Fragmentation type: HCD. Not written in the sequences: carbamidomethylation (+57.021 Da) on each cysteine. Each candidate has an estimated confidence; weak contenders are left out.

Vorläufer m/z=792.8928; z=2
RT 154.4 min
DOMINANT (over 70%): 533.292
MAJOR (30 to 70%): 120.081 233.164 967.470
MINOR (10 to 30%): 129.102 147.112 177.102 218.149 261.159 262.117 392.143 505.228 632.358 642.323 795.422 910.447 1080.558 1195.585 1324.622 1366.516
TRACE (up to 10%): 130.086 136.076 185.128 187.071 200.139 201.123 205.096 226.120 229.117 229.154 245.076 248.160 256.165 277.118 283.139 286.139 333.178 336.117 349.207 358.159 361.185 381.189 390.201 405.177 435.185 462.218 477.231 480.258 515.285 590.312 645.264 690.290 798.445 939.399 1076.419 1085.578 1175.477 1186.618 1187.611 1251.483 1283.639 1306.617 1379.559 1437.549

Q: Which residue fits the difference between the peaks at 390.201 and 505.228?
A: Peak-to-peak difference 115.027; matches aspartate (D), residue mass 115.027.

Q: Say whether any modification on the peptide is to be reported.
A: No, nothing to report.

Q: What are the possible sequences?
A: IFEDIGDYVPSTTK
Chance of being right: 0.99

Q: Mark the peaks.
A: {"y1": 147.112, "y2": 248.160, "y3": 349.207, "y5": 533.292, "y6": 632.358, "y7": 795.422, "y8": 910.447, "y9": 967.470, "y10": 1080.558, "y11": 1195.585, "y12": 1324.622, "b2": 261.159, "b3": 390.201, "b4": 505.228, "y1-H2O": 129.102, "y1-NH3": 130.086, "y5-H2O": 515.285, "y12-H2O": 1306.617, "a2": 233.164, "a4": 477.231, "internal DI-CO": 201.123, "internal DI": 229.117, "internal ED": 245.076, "internal FE": 277.118, "internal DIG": 286.139, "internal GDY": 336.117, "internal EDI": 358.159, "internal FED": 392.143, "internal GDYV": 435.185, "imm(F)": 120.081, "imm(Y)": 136.076}

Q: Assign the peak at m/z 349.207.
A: It is y3 at m/z 349.207: the last 3 residues (TTK), charge 1+.